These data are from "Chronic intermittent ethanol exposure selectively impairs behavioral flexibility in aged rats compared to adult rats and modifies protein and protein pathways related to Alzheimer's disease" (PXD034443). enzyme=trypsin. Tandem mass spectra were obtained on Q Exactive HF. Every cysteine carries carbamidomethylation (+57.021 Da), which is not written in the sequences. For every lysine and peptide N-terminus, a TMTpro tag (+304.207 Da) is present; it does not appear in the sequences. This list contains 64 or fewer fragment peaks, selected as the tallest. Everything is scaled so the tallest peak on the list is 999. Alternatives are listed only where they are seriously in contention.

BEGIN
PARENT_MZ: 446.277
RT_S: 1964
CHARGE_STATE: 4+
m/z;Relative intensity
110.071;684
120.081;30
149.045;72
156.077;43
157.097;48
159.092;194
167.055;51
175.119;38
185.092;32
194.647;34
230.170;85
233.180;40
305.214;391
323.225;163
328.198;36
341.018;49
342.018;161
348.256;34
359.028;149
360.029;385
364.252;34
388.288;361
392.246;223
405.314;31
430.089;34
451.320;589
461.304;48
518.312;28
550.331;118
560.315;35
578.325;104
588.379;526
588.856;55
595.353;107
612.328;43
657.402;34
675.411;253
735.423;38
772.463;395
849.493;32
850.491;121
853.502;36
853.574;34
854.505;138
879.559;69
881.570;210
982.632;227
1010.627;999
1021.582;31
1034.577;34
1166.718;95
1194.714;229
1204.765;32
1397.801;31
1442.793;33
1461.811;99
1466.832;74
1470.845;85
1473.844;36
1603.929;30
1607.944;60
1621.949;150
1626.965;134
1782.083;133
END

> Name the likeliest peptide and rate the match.
SWKPSHK (0.99)

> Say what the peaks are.
1010.627: b3, 110.071: immonium H, 451.320: y1, 588.379: y2, 772.463: y4, 305.214: tag ion, 675.411: y3, 1194.714: b5, 982.632: a3, 392.246: b1, 159.092: immonium W, 1782.083: p, 550.331: a2, 578.325: b2, 1166.718: a5, 588.856: b5-H2O++, 157.097: PS-CO internal, 560.315: b2-H2O, 364.252: a1, 657.402: y3-H2O, 1204.765: y5, 185.092: PS internal

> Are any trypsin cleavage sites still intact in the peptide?
No, none.

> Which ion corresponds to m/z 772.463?
What appears at m/z 772.463 is y4, namely the last 4 residues (PSHK), charge 1+.

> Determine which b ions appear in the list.
b1, b2, b3 and b5.

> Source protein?
Cullin-9 (Cul9, A0A0G2K652), residues 2289 to 2295; the same sequence is also encoded elsewhere (other genes: 1).